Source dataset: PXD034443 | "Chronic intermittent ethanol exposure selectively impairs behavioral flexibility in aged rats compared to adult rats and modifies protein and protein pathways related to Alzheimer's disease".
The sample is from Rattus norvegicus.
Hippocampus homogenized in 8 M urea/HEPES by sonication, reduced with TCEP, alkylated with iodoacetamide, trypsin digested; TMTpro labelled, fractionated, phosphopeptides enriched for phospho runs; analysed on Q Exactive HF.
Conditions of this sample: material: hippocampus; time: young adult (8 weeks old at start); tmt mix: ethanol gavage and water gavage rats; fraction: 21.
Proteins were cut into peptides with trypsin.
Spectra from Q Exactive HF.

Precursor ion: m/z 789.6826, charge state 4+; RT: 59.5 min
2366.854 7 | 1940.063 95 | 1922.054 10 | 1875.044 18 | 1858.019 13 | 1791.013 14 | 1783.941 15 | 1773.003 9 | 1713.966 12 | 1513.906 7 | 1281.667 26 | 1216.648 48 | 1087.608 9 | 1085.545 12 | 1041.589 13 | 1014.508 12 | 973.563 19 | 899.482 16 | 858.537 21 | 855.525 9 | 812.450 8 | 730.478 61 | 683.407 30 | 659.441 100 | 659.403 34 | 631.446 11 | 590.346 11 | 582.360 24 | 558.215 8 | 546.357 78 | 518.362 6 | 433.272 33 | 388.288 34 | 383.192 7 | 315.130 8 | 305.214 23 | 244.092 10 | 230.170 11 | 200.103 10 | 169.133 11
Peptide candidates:
  [TMTpro]-QLIAQDNEPEK[TMTpro]PVADSETK[TMTpro]M, 99%
Modifications: a TMTpro tag on the N-terminus, a TMTpro tag on K11 and a TMTpro tag on K19 | Chemical formula: C118[13C]21H230N28[15N]6O45S | Precursor error: +0.4 ppm | Share of listed intensity explained: 85% | Bond coverage: 16 of 19 | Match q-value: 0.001 | Protein: Excitatory amino acid transporter 1 (Slc1a3, P24942) | Organism: Rattus norvegicus | Observed mass: 3154.701 Da | Specificity: one end was not made by the enzyme
Assigned peaks: int AQ at 200.103; int QD at 244.092; tag ion at 305.214; int AQD at 315.130; int PVAD at 383.192; b1 at 433.272; a2 at 518.362; b2 at 546.357; y2 at 582.360; a3 at 631.446; int PEK[TMTpro] at 659.403; b3 at 659.441; y3 at 683.407; b4 at 730.478; y4 at 812.450; int PEK[TMTpro]PV at 855.525; b5 at 858.537; y5 at 899.482; b6 at 973.563; y6 at 1014.508; y7 at 1085.545; b7 at 1087.608; b8 at 1216.648; y9 at 1281.667; y10 at 1713.966; b11-NH3 at 1858.019; b11 at 1875.044; y12-H2O at 1922.054; y12 at 1940.063